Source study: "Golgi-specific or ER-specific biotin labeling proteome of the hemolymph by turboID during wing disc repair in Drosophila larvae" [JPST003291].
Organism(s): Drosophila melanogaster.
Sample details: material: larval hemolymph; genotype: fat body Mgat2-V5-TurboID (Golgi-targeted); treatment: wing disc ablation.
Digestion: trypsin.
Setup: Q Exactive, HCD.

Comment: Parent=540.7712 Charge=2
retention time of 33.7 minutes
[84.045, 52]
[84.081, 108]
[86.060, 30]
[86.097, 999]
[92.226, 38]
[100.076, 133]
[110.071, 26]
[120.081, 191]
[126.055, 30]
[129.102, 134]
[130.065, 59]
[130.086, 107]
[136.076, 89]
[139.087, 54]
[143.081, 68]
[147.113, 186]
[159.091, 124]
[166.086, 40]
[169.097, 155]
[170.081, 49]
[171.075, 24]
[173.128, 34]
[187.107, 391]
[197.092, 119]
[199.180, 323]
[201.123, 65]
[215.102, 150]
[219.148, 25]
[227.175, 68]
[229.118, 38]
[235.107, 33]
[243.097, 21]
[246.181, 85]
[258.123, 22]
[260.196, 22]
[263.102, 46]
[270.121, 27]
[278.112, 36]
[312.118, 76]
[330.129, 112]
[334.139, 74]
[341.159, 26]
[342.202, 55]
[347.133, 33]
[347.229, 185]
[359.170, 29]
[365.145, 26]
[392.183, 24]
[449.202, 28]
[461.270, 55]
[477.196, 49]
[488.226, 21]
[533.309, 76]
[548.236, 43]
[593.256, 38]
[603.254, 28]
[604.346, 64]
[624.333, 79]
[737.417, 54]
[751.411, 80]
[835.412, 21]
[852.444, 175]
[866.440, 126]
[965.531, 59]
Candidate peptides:
#1 (+26)-STDFAWTVK | very likely, 85%
Precursor mass error: -0.8 ppm; Explained intensity: 44%; Bonds covered: 7 of 8; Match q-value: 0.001; Source protein: Larval serum protein 1 alpha chain (Lsp1alpha, P11995); Organism: Drosophila melanogaster; Measured neutral mass: 1079.528 Da
Labelled peaks: 84.081 is imm(K-NH3), 86.060 is a1, 120.081 is imm(F), 129.102 is y1-H2O, 130.086 is y1-NH3, 147.113 is y1, 159.091 is imm(W), 187.107 is a2, 197.092 is b2-H2O, 215.102 is b2, 246.181 is y2, 312.118 is b3-H2O, 330.129 is b3, 334.139 is int. DFA, 341.159 is int. AWT-H2O, 347.229 is y3, 359.170 is int. AWT, 449.202 is a4, 477.196 is b4, 533.309 is y4, 548.236 is b5, 604.346 is y5, 751.411 is y6, 866.440 is y7